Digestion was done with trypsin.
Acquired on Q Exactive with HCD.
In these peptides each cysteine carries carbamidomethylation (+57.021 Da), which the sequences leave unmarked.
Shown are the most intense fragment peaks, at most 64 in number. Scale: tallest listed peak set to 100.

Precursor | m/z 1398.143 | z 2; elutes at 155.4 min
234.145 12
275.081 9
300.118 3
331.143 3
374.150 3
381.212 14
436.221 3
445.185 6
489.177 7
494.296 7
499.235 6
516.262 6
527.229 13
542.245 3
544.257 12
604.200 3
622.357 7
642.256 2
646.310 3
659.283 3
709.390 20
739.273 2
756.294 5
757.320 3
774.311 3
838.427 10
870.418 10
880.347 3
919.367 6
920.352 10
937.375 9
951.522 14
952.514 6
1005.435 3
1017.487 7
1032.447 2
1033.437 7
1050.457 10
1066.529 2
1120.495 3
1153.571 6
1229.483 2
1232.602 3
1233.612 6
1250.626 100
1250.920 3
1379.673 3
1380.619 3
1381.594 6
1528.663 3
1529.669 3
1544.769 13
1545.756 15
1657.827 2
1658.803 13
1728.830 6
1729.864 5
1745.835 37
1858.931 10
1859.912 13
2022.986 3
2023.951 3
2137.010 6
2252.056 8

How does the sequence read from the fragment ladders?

The precursor, m/z 1398.143 with charge state 2+, has neutral mass 2794.271 Da.

y ladder, read from the C-terminal end, beginning with water plus a proton (19.018):
y2 234.145: +215.127 = a gap (could be K + S, in either order)
y3 381.212: +147.067 = F
y4 494.296: +113.084 = L/I
y5 622.357: +128.061 = Q
y6 709.390: +87.033 = S
y7 838.427: +129.037 = E
y8 951.522: +113.095 = L/I
y9 1066.529: +115.007 = D
y10 1153.571: +87.042 = S
y11 1250.626: +97.055 = P
y13 1544.769: +294.143 = tentatively F + F
y14 1658.803: +114.034 = N
y15 1745.835: +87.032 = S
y16 1858.931: +113.096 = L/I
y18 2137.010: +278.079 = a gap (could be D + Y, or M + M(+15.99), in either order)
y19 2252.056: +115.046 = D
MH+ minus the last y ion: 543.22 = residues not identified by this step

b-ion series, N-terminus onward, starting at 1.007 (a proton):
b ion 331.143: +330.136 = residues not identified by this step
b ion 445.185: +114.042 = N
b ion 544.257: +99.072 = V
b ion 659.283: +115.026 = D
b ion 774.311: +115.028 = D
b ion 937.375: +163.064 = Y
b ion 1050.457: +113.082 = L/I

Sequence with mass gaps: [330.136]NVDDYLSN[294.143]PSDLESQLF[215.127]. L is written for L/I.

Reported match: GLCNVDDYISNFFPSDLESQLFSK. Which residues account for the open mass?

GLC(cam) weighs 330.136, for the gap of 330.136.
FF weighs 294.137, for the gap of 294.143.
SK weighs 215.127, for the gap of 215.127.
The whole peptide comes to 2794.280 Da, against 2794.271 measured.

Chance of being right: 0.99
Peak assignments: 234.145 y2, 275.081 int. CN, 300.118 int. PSD, 331.143 b3, 374.150 int. CNV, 381.212 y3, 445.185 b4, 489.177 int. CNVD, 494.296 y4, 516.262 a5, 527.229 b5-NH3, 542.245 int. PSDLE, 544.257 b5, 622.357 y5, 642.256 b6-NH3, 659.283 b6, 709.390 y6, 756.294 b7-H2O, 774.311 b7, 838.427 y7, 919.367 b8-H2O, 920.352 b8-NH3, 937.375 b8, 951.522 y8, 1032.447 b9-H2O, 1033.437 b9-NH3, 1050.457 b9, 1066.529 y9, 1153.571 y10, 1232.602 y11-H2O, 1233.612 y11-NH3, 1250.626 y11, 1379.673 y12-H2O, 1381.594 b12-NH3, 1528.663 b13-NH3, 1529.669 b13-NH3 13C, 1544.769 y13, 1658.803 y14, 1728.830 y15-NH3, 1745.835 y15, 1858.931 y16, 2137.010 y18, 2252.056 y19